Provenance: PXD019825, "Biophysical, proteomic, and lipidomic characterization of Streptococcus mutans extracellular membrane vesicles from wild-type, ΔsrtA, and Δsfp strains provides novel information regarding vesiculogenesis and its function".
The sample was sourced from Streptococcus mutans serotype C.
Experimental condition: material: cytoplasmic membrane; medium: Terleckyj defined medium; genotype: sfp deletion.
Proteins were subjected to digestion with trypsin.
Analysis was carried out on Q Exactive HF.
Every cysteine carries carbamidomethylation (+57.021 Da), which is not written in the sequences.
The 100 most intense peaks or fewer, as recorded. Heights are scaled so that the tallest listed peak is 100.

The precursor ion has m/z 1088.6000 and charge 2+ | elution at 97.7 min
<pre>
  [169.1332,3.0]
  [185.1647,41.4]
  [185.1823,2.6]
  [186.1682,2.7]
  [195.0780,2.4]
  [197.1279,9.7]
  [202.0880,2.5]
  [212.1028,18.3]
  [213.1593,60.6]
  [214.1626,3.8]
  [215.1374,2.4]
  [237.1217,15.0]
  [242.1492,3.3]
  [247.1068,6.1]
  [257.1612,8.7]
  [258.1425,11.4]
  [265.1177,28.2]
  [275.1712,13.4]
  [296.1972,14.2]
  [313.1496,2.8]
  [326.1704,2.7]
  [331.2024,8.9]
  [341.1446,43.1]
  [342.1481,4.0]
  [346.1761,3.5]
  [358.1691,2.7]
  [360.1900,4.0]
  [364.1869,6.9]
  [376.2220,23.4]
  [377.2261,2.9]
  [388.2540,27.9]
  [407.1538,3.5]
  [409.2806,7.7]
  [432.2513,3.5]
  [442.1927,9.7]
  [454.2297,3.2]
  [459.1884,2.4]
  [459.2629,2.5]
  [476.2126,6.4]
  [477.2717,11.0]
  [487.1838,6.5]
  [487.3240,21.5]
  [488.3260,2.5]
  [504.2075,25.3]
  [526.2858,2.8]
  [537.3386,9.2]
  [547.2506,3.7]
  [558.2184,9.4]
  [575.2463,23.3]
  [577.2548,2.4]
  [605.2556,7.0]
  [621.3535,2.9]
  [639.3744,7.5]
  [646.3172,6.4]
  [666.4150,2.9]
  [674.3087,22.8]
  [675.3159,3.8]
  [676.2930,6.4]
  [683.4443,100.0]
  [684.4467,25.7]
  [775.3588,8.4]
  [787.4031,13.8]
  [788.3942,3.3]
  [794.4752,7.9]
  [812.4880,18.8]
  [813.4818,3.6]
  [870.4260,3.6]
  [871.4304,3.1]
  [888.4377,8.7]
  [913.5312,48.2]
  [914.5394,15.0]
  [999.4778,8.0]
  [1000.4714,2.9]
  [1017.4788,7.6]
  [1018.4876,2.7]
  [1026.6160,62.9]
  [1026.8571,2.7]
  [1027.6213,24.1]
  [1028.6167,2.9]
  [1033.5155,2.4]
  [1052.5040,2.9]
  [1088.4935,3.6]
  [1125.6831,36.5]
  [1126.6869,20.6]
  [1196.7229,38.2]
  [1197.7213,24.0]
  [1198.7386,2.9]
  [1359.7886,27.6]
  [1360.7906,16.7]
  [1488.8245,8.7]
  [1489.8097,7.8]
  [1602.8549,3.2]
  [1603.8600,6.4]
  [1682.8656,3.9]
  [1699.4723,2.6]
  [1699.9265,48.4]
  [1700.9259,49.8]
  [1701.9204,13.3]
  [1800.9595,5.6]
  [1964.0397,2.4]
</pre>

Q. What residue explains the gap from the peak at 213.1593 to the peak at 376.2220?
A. Gap of 163.0627 observed, consistent with residue mass 163.0633 for tyrosine (Y).

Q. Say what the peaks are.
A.
275.17	y2+
388.25	y3+
487.32	y4+
683.44	y6+
812.49	y7+
913.53	y8+
1026.62	y9+
1125.68	y10+
1196.72	y11+
1359.79	y12+
1488.82	y13+
1602.85	y14+
1699.93	y15+
1800.96	y16+
1964.04	y17+
213.16	b2+
376.22	b3+
477.27	b4+
257.16	y2-H2O+
258.14	y2-NH3+
666.42	y6-NH3+
794.48	y7-H2O+
459.26	b4-H2O+
185.16	a2+
169.13	internal PV-CO
197.13	internal PV
212.10	internal PN
215.14	internal LT
237.12	internal YT-CO
242.15	internal LQ
247.11	internal YT-H2O
265.12	internal YT
296.20	internal PVV
313.15	internal TPN
326.17	internal EPV
341.14	internal PNE
346.18	internal VYT-H2O
364.19	internal VYT
407.15	internal NEY
409.28	internal PVVL
442.19	internal TPNE
476.21	internal YTPN
504.21	internal PNEY
537.34	internal PVVLQ
575.25	internal PNEYA
674.31	internal PNEYAV
186.17	a2+ isotope
214.16	b2+ isotope
342.15	internal PNE isotope
377.23	b3+ isotope
488.33	y4+ isotope
675.32	internal PNEYAV isotope
684.45	y6+ isotope
914.54	y8+ isotope
1027.62	y9+ isotope
1028.62	y9+ 2nd isotope
1126.69	y10+ isotope
1197.72	y11+ isotope
1360.79	y12+ isotope
1700.93	y15+ isotope
1701.92	y15+ 2nd isotope

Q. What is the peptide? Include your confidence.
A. IVYTPNEYAVLTEPVVLQK
Reliability: confident, 99%

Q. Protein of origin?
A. DNA-directed RNA polymerase subunit beta (rpoB, Q8DS46), residues 334 to 352.

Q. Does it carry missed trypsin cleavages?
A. No site was missed.

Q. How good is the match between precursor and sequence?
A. The error is +1.3 ppm relative to the theoretical m/z of 1088.5986.

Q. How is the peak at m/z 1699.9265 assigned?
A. The ion y15+ accounts for m/z 1699.9265: the last 15 residues (PNEYAVLTEPVVLQK), charge 1+.